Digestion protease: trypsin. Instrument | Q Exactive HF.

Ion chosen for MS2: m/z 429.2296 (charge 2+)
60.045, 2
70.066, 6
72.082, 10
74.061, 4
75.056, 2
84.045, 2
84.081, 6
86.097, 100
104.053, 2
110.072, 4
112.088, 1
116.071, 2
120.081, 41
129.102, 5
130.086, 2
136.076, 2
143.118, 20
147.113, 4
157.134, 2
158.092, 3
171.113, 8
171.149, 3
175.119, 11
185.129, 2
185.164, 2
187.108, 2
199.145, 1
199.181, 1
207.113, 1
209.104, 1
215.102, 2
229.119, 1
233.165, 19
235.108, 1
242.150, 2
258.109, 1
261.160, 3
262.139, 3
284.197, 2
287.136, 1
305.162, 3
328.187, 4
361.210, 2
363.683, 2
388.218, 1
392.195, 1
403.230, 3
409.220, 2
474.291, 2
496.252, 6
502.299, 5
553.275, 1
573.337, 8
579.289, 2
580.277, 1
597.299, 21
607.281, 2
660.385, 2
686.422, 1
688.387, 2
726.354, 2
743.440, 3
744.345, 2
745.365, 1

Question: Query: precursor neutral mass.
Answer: Result 856.445 Da; calc: (m/z − 1.00728) × 2.

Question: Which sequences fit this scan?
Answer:
#1 LFTSSFR (good, 90%)

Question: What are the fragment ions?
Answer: 175.119 [y_1] | 409.220 [y_3] | 496.252 [y_4] | 597.299 [y_5] | 261.160 [b_2] | 158.092 [y_1-NH3] | 305.162 [y_2-NH3] | 392.195 [y_3-NH3] | 579.289 [y_5-H2O] | 580.277 [y_5-NH3] | 726.354 [y_6-H2O] | 363.683 [y_6-H2O 2+] | 233.165 [a_2] | 207.113 [int SF-CO] | 235.108 [int SF] | 60.045 [Imm-S] | 74.061 [Imm-T] | 86.097 [Imm-L/I] | 112.088 [Imm-R-NH3] | 120.081 [Imm-F]

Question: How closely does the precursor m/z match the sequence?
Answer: theoretical_mz=429.2294; error=+0.4 ppm.